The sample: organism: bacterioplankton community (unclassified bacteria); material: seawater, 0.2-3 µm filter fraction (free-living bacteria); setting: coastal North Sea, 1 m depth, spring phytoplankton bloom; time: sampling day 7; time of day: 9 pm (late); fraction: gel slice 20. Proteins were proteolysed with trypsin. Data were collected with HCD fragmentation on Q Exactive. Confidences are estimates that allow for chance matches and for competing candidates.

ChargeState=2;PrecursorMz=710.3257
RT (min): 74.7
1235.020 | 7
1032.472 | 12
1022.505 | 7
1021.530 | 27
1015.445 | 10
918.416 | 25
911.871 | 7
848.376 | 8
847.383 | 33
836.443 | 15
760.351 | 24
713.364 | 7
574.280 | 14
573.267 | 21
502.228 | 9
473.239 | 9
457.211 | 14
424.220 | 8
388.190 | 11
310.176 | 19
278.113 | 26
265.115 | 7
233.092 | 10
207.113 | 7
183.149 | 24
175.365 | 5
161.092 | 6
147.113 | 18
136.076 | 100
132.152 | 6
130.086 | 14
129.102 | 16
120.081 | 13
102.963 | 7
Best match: (-17.03)-QLYNASADTYYK
Posterior probability: 99%
Precursor mass error: +1.0 ppm
Cleavages seen: 8 of 11
Observed mass: 1418.637 Da
Peak annotations: {"y1-H2O": 129.102, "y1-NH3": 130.086, "Imm-Y": 136.076, "y1": 147.113, "b2-H2O": 207.113, "int(YN)": 278.113, "y2": 310.176, "b3": 388.190, "y3": 473.239, "b4": 502.228, "b5": 573.267, "y4": 574.280, "y6": 760.351, "y7": 847.383, "y8": 918.416, "y9-NH3": 1015.445, "y9": 1032.472}